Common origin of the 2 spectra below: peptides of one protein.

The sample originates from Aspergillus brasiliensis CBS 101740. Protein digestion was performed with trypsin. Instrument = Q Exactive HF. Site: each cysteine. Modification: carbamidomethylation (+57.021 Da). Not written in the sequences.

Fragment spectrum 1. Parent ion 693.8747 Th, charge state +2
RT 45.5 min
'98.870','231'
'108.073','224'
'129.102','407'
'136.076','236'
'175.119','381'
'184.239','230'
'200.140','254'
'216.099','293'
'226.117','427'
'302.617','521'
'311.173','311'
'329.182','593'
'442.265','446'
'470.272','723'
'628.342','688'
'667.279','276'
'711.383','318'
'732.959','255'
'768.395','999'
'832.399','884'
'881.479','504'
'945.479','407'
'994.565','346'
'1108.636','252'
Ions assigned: 175.119 y1, 216.099 internal TN, 311.173 b3-H2O, 329.182 b3, 442.265 b4, 470.272 y4, 628.342 y6, 711.383 y7-CH4SO, 768.395 y8-CH4SO, 832.399 y8, 881.479 y9-CH4SO, 945.479 y9, 994.565 y10-CH4SO
Proposed sequence: LTNLLGM(+15.99)ASPPTR
Confidence: very strong, 99%

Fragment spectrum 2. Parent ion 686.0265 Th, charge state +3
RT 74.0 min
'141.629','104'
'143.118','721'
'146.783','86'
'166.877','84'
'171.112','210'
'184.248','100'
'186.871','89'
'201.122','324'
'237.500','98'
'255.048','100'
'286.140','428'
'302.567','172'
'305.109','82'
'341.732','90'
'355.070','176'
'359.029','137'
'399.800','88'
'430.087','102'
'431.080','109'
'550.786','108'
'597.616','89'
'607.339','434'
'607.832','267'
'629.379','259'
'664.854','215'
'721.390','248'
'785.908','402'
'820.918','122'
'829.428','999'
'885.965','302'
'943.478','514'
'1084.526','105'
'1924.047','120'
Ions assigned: 143.118 a2, 171.112 b2, 201.122 internal IS, 286.140 b3, 550.786 y9(2+), 607.339 y10(2+), 629.379 y5, 664.854 y11(2+), 721.390 y12(2+), 785.908 y13(2+), 820.918 y14-NH3(2+), 829.428 y14(2+), 885.965 y15(2+), 943.478 y16(2+)
Proposed sequence: GIDISELDLNELDANRLR
Confidence: very strong, 99%

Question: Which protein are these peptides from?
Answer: Eukaryotic translation initiation factor 3 subunit A (TIF32, A0A1L9UTE8).

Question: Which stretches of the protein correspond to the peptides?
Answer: LTNLLGMASPPTR (379-391), GIDISELDLNELDANRLR (685-702).

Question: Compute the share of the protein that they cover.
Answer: 31 of 1079 residues (3%).